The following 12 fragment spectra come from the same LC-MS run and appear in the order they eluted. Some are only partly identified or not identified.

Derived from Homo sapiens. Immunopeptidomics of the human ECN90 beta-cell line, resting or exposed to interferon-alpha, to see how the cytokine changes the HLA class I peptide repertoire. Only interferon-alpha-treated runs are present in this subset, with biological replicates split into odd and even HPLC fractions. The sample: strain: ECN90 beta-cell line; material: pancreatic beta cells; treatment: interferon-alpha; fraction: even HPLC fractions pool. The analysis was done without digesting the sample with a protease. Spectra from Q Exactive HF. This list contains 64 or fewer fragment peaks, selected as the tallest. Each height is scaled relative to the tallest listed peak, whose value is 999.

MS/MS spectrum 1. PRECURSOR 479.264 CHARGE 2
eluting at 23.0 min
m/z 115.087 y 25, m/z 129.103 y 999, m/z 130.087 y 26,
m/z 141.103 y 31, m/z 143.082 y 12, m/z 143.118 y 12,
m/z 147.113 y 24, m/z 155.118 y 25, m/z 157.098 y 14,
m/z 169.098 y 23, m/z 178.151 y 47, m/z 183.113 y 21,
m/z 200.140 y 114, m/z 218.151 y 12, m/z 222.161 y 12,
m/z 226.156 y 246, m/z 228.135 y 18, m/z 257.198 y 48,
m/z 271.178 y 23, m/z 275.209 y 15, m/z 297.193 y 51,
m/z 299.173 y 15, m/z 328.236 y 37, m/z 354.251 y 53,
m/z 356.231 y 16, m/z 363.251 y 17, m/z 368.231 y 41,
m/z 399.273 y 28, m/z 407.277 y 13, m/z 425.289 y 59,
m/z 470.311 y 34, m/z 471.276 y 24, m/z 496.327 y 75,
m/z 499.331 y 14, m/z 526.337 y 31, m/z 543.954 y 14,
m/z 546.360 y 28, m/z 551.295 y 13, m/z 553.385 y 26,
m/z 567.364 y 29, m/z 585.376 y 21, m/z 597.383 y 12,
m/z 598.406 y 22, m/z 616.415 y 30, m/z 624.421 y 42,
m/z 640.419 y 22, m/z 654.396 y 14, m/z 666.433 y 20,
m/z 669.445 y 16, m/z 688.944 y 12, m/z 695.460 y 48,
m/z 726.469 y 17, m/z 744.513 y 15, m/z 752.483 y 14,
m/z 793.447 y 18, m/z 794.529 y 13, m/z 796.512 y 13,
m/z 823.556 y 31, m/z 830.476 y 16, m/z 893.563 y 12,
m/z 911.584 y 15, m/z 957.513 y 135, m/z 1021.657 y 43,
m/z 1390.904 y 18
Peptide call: no reliable match

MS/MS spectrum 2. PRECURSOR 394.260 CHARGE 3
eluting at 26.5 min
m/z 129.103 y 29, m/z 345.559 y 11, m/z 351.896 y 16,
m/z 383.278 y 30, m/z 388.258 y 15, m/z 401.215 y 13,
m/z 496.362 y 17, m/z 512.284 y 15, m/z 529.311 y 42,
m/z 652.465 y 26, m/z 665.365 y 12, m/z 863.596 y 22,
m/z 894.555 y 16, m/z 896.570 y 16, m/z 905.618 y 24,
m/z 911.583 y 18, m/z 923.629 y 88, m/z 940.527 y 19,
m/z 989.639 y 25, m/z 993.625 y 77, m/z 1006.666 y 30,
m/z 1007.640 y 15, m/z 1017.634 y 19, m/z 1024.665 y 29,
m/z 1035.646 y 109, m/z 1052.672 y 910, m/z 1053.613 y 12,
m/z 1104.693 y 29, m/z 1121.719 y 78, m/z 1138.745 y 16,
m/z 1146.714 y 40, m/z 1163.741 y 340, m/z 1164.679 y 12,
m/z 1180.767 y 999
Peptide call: RILLRPREK - 90%
PTMs: none
Calculated monoisotopic mass: 1179.7564 Da
Residues the ladder does not order: P6-R7, E8-K9
Annotation: 129.103 [y1-H2O]; 383.278 [b3]; 388.258 [parent-H2O+++]; 496.362 [b4]; 512.284 [y4-NH3]; 529.311 [y4]; 652.465 [b5]; 894.555 [y7-NH3]; 905.618 [b7]; 911.583 [y7]; 1007.640 [y8-NH3]; 1017.634 [b8-NH3]; 1024.665 [y8]; 1180.767 [parent]

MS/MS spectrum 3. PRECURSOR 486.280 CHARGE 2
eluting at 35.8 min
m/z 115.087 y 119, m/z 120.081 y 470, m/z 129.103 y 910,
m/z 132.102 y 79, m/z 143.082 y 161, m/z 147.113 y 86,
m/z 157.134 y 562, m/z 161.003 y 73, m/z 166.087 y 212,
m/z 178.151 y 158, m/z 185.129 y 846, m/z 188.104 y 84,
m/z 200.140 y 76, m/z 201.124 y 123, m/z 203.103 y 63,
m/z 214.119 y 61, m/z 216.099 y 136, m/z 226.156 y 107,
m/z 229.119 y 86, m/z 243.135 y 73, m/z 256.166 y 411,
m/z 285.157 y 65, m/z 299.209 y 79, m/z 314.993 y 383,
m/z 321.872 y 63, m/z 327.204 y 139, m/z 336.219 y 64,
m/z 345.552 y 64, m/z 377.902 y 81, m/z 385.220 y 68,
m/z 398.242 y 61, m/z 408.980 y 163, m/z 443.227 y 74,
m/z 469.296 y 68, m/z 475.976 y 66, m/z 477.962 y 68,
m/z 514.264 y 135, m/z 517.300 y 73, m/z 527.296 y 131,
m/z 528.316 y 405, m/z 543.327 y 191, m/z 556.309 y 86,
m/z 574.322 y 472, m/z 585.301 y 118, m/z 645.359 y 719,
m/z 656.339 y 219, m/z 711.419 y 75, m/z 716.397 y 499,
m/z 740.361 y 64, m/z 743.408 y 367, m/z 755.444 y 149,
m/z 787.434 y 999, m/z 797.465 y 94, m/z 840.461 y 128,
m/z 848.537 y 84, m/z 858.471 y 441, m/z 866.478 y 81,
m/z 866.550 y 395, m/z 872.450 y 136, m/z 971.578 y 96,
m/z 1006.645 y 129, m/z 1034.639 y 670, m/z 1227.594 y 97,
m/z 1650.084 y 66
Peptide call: LAAAAGKQEL - 99%
PTMs: none
Calculated monoisotopic mass: 970.5447 Da
Residues the ladder does not order: K7-Q8
Annotation: 115.087 [AA-CO internal]; 132.102 [y1]; 143.082 [AA internal]; 157.134 [a2]; 185.129 [b2]; 214.119 [AAA internal]; 243.135 [y2-H2O]; 256.166 [b3]; 285.157 [AAAA internal]; 299.209 [a4]; 327.204 [b4]; 385.220 [AGKQ internal]; 398.242 [b5]; 443.227 [GKQE internal]; 517.300 [y4]; 556.309 [y5-H2O]; 574.322 [y5]; 645.359 [y6]; 711.419 [b8]; 716.397 [y7]; 787.434 [y8]; 840.461 [b9]; 858.471 [y9]

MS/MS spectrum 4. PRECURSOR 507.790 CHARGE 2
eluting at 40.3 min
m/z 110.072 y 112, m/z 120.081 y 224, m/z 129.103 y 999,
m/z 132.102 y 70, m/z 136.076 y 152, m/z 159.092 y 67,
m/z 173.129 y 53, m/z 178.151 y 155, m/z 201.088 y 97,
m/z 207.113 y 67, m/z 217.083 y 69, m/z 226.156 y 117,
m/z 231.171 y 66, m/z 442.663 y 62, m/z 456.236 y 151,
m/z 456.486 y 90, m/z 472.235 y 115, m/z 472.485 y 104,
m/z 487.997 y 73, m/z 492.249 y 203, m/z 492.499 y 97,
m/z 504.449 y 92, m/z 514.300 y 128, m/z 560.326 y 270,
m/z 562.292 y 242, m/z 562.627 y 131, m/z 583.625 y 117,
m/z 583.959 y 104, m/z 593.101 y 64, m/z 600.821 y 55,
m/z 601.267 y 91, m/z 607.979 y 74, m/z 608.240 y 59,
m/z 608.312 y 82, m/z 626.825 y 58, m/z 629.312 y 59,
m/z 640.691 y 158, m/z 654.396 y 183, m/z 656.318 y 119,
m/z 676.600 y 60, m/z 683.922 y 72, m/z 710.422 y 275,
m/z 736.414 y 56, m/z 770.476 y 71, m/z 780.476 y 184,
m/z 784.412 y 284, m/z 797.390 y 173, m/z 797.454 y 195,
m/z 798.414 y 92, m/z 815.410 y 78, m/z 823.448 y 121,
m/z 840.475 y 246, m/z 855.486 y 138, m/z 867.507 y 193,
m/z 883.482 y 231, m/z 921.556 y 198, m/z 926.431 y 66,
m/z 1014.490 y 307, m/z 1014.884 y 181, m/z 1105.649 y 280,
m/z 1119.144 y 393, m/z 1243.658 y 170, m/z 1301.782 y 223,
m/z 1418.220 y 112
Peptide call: FSNGHIKVL - 85%; else other - 15%
PTMs: none
Calculated monoisotopic mass: 1013.5658 Da
Residues the ladder does not order: N3-I6
Annotation: 110.072 [imm. H]; 120.081 [imm. F]; 132.102 [y1]; 207.113 [a2]; 231.171 [y2]; 656.318 [b6]; 780.476 [y7]; 784.412 [b7]; 855.486 [a8]; 867.507 [y8]; 883.482 [b8]

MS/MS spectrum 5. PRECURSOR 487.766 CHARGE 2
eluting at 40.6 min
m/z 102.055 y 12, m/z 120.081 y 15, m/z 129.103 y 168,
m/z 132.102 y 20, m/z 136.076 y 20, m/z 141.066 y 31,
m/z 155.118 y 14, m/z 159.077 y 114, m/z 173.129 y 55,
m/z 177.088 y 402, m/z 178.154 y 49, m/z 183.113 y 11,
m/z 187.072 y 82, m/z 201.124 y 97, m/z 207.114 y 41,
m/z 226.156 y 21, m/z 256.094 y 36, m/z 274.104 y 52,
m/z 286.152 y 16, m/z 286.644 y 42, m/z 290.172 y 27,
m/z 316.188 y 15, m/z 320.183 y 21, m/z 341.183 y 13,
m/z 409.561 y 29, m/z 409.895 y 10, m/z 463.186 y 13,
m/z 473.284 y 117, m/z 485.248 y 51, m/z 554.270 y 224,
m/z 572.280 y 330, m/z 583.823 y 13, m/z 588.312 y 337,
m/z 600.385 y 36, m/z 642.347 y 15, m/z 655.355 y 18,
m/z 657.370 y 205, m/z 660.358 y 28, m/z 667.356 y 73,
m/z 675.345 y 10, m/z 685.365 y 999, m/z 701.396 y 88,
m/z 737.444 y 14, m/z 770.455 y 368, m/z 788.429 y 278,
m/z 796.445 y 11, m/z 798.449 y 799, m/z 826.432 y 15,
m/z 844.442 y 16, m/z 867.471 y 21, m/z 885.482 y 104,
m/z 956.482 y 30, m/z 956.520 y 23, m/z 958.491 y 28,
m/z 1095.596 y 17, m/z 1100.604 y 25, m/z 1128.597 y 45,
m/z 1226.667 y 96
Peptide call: REAQSLISA - 95%
PTMs: none
Calculated monoisotopic mass: 973.5193 Da
Residues the ladder does not order: R1-E2, A3-Q4
Annotation: 102.055 [imm. E]; 159.077 [y2-H2O]; 173.129 [SL-CO internal]; 177.088 [y2]; 183.113 [SL-H2O internal]; 201.124 [SL internal]; 286.152 [b2]; 286.644 [b5++]; 290.172 [y3]; 485.248 [b4]; 554.270 [b5-H2O]; 572.280 [b5]; 657.370 [a6]; 667.356 [b6-H2O]; 685.365 [b6]; 770.455 [a7]; 798.449 [b7]; 867.471 [b8-H2O]; 885.482 [b8]

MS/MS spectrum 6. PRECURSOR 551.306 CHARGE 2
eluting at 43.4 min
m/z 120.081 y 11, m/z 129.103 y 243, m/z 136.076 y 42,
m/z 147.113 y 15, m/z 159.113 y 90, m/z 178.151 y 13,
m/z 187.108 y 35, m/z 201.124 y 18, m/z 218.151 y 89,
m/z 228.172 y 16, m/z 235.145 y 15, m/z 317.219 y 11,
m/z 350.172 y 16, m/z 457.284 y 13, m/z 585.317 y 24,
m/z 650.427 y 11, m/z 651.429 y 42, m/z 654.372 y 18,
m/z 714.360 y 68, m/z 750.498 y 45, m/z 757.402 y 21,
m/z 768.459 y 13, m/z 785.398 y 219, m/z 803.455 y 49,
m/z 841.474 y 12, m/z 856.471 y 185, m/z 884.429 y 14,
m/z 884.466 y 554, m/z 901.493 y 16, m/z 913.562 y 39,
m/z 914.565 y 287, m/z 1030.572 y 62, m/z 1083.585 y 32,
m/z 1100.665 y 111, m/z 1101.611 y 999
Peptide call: RLWEEAVKA - 90%
PTMs: none
Calculated monoisotopic mass: 1100.5978 Da
Residues the ladder does not order: R1-E4, K8-A9
Annotation: 201.124 [y2-NH3]; 218.151 [y2]; 317.219 [y3]; 585.317 [b4]; 714.360 [b5]; 757.402 [a6]; 785.398 [b6]; 856.471 [a7]; 884.466 [b7]; 1101.611 [parent]

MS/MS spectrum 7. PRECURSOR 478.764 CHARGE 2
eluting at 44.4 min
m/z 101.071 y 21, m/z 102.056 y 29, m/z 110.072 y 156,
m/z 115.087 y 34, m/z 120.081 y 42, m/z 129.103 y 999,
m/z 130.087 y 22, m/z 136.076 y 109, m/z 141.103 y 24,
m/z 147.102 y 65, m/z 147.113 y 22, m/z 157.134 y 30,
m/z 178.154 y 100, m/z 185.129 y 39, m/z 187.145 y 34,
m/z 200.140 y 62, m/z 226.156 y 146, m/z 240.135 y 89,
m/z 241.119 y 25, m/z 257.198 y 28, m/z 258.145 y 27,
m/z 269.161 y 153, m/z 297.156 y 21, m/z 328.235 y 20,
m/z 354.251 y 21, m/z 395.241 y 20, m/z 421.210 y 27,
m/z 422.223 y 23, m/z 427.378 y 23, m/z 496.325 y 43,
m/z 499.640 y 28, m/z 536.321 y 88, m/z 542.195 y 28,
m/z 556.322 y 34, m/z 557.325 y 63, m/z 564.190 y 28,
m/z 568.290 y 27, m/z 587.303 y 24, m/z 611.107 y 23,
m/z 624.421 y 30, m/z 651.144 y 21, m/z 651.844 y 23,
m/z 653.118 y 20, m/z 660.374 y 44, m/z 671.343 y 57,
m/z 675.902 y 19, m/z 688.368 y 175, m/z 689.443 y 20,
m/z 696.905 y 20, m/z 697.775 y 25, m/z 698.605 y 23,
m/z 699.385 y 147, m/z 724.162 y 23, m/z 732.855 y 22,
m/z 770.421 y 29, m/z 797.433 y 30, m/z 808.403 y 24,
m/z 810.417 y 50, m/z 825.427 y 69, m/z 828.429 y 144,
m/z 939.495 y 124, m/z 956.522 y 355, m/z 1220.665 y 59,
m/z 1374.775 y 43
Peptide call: KEYGPIHI - 90%
PTMs: none
Calculated monoisotopic mass: 955.5127 Da
Residues the ladder does not order: G4-I6
Annotation: 102.056 [imm. E]; 110.072 [imm. H]; 136.076 [imm. Y]; 240.135 [b2-H2O]; 241.119 [b2-NH3]; 258.145 [b2]; 269.161 [y2]; 421.210 [b3]; 536.321 [y5]; 660.374 [a6]; 671.343 [b6-NH3]; 688.368 [b6]; 699.385 [y6]; 797.433 [a7]; 808.403 [b7-NH3]; 810.417 [y7-H2O]; 825.427 [b7]; 828.429 [y7]; 956.522 [parent]

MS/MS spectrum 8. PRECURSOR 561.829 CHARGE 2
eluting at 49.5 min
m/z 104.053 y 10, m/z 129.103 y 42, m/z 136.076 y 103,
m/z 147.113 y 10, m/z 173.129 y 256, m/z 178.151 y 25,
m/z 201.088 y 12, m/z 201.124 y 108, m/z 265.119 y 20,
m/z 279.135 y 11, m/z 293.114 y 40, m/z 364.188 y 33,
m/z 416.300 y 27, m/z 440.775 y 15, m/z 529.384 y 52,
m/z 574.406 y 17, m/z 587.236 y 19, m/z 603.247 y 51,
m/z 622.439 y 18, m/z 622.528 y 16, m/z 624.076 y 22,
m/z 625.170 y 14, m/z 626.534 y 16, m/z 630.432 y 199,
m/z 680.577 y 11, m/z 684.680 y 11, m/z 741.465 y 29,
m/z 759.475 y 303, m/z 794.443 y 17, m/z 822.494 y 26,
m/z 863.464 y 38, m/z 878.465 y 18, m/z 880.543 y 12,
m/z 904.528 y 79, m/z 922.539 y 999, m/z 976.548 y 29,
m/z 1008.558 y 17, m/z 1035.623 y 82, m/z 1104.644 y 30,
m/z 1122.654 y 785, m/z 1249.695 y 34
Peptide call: not identified

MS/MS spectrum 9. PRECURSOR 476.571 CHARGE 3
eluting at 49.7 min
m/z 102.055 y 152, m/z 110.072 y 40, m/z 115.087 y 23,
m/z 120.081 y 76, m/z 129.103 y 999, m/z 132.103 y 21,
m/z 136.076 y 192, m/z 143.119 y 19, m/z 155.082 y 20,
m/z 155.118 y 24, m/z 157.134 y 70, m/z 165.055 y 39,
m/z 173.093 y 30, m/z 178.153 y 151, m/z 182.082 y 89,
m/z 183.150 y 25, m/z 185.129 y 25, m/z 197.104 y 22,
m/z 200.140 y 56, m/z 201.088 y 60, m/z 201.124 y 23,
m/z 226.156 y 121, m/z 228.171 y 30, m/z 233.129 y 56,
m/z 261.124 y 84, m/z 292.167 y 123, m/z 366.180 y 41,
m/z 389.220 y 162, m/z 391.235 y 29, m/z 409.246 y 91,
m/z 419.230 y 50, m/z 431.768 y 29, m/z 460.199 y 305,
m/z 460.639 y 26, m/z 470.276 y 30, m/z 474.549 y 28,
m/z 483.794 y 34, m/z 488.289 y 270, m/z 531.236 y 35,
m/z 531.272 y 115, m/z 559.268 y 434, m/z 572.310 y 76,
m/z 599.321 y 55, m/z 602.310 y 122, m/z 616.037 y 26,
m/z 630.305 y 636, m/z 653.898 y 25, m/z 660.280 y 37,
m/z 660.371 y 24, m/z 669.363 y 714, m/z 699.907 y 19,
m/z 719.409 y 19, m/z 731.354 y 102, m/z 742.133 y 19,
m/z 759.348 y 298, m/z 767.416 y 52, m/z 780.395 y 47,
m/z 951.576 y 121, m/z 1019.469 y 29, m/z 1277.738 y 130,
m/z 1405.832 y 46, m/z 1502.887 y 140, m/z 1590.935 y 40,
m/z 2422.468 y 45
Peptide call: GRMDVAEPYKVY - 99%
PTMs: none
Calculated monoisotopic mass: 1426.6915 Da
Residues the ladder does not order: G1-D4, K10-V11
Annotation: 102.055 [imm. E]; 136.076 [imm. Y]; 173.093 [AE-CO internal]; 182.082 [y1]; 197.104 [b2-NH3]; 201.088 [AE internal]; 228.171 [KV internal]; 233.129 [PY-CO internal]; 261.124 [PY internal]; 292.167 [YK internal]; 389.220 [PYK internal]; 391.235 [y3-H2O]; 409.246 [y3]; 460.199 [b4]; 488.289 [PYKV internal]; 531.272 [a5]; 559.268 [b5]; 572.310 [y4]; 602.310 [a6]; 630.305 [b6]; 669.363 [y5]; 731.354 [a7]; 759.348 [b7]; 780.395 [y6-H2O]; 1019.469 [b9]

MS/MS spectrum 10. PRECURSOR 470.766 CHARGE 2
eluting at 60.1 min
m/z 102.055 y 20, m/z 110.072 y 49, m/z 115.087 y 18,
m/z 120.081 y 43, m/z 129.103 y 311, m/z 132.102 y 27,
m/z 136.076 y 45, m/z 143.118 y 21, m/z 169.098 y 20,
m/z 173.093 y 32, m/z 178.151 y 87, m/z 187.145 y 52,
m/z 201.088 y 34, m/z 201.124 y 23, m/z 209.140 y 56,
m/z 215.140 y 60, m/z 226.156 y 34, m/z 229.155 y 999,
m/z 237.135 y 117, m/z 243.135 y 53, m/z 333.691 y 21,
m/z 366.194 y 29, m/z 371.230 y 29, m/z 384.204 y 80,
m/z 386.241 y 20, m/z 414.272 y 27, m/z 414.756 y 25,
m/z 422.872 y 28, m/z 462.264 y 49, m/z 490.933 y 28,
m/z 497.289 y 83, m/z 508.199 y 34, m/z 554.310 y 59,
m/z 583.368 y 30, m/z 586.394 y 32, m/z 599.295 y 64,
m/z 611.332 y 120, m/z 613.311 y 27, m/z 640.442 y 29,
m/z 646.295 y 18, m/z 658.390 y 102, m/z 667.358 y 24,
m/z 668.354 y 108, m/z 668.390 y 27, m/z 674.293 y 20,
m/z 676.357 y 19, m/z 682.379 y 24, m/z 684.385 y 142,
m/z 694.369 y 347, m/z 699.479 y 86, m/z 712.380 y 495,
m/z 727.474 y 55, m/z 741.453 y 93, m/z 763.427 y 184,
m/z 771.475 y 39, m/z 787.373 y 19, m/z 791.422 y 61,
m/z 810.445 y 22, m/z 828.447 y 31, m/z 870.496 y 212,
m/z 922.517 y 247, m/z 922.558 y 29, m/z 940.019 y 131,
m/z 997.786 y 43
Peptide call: HVFIGGTPL - 98%
PTMs: none
Calculated monoisotopic mass: 939.5178 Da
Residues the ladder does not order: H1-V2
Annotation: 110.072 [imm. H]; 120.081 [imm. F]; 132.102 [y1]; 209.140 [a2]; 229.155 [y2]; 237.135 [b2]; 366.194 [b3-H2O]; 384.204 [b3]; 497.289 [b4]; 554.310 [b5]; 611.332 [b6]; 684.385 [a7]; 694.369 [b7-H2O]; 712.380 [b7]; 791.422 [b8-H2O]

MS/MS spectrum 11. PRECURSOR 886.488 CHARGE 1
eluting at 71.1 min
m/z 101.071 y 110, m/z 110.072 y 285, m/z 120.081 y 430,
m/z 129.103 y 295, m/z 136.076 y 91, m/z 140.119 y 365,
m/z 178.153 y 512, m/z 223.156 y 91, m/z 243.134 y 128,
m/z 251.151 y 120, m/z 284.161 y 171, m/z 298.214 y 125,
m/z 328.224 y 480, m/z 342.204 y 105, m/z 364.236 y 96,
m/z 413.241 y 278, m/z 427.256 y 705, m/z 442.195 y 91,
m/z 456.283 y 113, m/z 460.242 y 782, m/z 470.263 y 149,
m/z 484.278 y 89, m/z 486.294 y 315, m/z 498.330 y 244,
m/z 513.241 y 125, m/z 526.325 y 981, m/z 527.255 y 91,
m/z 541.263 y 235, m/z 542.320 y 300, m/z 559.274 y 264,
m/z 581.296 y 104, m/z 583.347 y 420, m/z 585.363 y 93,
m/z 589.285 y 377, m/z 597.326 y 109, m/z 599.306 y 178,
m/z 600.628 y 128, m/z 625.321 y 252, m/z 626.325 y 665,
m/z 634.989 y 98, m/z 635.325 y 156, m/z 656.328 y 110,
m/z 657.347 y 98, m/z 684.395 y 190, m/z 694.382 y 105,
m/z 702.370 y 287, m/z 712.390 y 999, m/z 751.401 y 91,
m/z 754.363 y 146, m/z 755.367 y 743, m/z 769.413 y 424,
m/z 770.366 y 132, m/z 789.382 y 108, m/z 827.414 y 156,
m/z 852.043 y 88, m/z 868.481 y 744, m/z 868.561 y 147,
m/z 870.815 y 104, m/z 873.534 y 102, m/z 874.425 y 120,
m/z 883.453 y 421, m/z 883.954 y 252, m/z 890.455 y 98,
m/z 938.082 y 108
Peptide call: ALIEVGEGV - 95%
PTMs: none
Calculated monoisotopic mass: 885.4807 Da
Residues the ladder does not order: A1-L2
Annotation: 298.214 [b3]; 342.204 [IEV internal]; 427.256 [b4]; 460.242 [y5]; 498.330 [a5]; 526.325 [b5]; 583.347 [b6]; 589.285 [y6]; 684.395 [a7]; 694.382 [b7-H2O]; 702.370 [y7]; 712.390 [b7]; 751.401 [b8-H2O]; 769.413 [b8]; 868.481 [parent-H2O]

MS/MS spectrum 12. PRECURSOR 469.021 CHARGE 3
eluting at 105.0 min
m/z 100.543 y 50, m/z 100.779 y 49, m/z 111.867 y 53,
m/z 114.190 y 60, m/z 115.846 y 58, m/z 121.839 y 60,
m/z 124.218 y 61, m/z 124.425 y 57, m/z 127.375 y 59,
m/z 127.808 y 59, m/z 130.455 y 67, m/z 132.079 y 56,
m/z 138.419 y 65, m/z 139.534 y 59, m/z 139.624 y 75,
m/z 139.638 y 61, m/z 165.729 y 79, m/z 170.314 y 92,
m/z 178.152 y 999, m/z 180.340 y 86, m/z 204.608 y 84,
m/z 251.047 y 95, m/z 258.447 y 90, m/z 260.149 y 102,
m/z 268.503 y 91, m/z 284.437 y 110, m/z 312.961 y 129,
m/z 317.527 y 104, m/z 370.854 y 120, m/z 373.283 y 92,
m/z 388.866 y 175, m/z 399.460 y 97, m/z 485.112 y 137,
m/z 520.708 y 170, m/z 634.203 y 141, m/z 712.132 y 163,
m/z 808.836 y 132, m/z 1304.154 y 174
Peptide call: no reliable match